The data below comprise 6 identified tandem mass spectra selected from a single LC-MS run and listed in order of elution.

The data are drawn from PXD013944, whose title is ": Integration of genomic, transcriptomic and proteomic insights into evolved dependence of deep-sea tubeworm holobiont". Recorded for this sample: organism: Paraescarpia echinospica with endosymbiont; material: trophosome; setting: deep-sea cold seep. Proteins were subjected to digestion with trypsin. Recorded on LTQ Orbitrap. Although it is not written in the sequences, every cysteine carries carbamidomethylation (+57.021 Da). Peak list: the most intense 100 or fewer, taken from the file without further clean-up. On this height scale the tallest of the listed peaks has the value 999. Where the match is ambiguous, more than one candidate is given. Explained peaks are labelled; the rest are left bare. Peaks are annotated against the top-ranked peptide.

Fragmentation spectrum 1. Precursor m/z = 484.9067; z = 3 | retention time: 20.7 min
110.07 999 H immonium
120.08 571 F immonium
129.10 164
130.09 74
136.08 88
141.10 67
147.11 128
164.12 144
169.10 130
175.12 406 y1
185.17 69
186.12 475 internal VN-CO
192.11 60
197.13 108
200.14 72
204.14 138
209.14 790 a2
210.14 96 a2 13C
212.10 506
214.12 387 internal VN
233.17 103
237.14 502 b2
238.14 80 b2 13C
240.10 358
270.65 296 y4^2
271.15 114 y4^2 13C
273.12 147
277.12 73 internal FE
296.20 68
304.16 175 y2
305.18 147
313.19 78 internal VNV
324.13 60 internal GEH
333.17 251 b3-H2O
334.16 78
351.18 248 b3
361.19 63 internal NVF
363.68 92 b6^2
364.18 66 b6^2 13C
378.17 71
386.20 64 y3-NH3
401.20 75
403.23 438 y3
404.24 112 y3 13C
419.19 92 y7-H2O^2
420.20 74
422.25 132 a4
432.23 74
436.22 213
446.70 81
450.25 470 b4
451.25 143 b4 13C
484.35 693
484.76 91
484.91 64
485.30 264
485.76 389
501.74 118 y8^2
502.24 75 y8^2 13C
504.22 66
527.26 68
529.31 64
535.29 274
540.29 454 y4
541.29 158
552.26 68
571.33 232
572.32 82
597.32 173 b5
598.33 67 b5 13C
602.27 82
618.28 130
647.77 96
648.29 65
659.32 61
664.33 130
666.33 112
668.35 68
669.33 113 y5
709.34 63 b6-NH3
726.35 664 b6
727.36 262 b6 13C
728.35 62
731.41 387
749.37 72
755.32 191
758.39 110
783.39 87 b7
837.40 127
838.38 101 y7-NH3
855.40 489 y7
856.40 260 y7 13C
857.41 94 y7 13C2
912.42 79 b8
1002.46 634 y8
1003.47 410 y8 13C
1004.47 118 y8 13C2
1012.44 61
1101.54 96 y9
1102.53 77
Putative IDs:
* HVNVFEGEHVER as its M+1 isotope, 99%
Neutral mass: 1451.698 Da (M+1 peak)
Residues the ladder does not order: H1-V2

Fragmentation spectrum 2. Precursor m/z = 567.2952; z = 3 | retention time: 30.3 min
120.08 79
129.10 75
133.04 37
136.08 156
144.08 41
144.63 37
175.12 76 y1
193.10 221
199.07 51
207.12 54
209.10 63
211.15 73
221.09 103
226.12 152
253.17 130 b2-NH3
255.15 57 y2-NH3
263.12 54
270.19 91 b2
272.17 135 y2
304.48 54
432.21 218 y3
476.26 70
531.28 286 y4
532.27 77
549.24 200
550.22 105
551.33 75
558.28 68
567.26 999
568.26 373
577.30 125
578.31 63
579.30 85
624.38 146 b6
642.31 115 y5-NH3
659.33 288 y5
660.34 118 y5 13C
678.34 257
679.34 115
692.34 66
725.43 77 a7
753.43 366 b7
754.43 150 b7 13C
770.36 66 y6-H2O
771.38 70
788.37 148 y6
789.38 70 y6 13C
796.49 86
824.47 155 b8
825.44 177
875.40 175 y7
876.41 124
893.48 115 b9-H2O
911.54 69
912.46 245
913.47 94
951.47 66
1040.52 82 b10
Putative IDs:
* LRPSLGEASEQVCPR as its M+1 isotope, 99%
Neutral mass: 1698.864 Da (M+1 peak)
Residues the ladder does not order: L1-R2, P3-G6

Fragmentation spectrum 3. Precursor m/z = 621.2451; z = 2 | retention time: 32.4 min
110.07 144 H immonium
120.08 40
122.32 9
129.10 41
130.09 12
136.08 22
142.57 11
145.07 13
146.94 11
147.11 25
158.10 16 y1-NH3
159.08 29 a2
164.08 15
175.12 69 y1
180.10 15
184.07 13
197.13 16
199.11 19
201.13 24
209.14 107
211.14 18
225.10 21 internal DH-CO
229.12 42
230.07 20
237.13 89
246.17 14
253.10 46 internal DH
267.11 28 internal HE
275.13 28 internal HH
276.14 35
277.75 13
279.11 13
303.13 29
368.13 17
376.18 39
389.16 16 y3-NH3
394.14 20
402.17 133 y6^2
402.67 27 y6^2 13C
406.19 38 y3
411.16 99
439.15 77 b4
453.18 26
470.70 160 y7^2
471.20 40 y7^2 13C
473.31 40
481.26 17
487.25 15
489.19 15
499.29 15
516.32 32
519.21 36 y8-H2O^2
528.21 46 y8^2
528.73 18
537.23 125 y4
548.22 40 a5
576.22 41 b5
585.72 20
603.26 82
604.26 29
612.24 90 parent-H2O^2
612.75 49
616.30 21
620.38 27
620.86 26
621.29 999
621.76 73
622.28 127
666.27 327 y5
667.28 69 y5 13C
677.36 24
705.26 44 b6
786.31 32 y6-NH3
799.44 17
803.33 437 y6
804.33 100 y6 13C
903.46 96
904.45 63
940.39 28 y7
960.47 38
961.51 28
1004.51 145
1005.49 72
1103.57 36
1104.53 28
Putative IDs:
* ADDHHEMCAR, 99%
Neutral mass: 1240.476 Da
Residues the ladder does not order: A1-D2, C8-A9

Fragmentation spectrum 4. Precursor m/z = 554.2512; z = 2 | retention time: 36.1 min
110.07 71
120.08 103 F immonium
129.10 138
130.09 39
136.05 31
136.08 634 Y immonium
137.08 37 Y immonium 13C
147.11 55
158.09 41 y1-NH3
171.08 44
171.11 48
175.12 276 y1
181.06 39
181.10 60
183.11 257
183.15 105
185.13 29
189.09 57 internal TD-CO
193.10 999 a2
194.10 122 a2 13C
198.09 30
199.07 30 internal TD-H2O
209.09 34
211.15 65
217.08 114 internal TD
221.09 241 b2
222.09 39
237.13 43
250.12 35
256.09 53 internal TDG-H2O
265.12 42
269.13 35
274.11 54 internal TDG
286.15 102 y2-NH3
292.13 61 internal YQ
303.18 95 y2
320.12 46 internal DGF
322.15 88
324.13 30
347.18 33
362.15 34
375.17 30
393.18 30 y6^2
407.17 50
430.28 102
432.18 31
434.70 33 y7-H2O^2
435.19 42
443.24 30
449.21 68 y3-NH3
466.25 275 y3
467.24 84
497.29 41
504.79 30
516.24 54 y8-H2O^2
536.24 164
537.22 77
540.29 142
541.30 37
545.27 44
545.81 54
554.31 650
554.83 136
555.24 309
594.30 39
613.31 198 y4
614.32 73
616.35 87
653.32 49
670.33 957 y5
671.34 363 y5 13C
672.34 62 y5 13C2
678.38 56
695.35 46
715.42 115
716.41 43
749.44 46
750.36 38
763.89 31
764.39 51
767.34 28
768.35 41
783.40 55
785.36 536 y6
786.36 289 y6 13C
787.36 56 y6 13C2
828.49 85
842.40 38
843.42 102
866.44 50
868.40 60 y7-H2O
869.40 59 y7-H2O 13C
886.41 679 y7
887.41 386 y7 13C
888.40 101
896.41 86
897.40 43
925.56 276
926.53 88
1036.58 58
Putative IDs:
* GYTDGFYQR as its M+1 isotope, 99%
Neutral mass: 1106.488 Da (M+1 peak)
Residues the ladder does not order: G1-Y2

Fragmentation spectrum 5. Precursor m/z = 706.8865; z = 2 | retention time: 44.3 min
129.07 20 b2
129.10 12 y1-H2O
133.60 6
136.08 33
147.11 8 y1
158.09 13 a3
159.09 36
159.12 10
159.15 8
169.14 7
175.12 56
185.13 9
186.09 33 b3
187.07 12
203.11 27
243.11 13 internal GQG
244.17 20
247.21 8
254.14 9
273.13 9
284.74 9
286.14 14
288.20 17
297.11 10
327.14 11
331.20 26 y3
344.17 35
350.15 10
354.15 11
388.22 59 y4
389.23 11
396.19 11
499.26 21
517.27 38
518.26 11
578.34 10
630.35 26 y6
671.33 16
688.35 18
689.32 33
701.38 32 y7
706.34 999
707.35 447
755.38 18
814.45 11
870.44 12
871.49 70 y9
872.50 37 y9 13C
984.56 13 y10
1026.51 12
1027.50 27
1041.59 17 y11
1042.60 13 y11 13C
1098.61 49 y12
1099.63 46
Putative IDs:
* GAGQGGLGLAIEGPSK as its M+1 isotope, 99%
Neutral mass: 1411.758 Da (M+1 peak)
Residues the ladder does not order: G1-A2, G8-L9, I11-E12, P14-S15

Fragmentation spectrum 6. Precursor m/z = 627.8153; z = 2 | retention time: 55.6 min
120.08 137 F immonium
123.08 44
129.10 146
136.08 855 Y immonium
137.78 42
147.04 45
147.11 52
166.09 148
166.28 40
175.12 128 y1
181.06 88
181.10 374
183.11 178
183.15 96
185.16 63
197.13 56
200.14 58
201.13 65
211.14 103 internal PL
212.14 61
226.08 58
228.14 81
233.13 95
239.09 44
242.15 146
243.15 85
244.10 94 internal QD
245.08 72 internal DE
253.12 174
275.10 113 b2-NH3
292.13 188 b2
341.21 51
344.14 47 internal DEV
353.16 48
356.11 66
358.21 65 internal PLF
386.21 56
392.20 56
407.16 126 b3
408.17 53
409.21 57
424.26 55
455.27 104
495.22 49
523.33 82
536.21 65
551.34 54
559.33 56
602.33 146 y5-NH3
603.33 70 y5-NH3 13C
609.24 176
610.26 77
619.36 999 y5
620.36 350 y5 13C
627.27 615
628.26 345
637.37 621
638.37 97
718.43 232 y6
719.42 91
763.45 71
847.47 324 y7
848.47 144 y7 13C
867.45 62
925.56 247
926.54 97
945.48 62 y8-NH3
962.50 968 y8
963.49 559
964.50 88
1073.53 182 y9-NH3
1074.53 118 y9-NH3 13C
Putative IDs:
* YQDEVPLFSR as its M+1 isotope, 99%
Neutral mass: 1253.616 Da (M+1 peak)
Residues the ladder does not order: Y1-Q2, P6-S9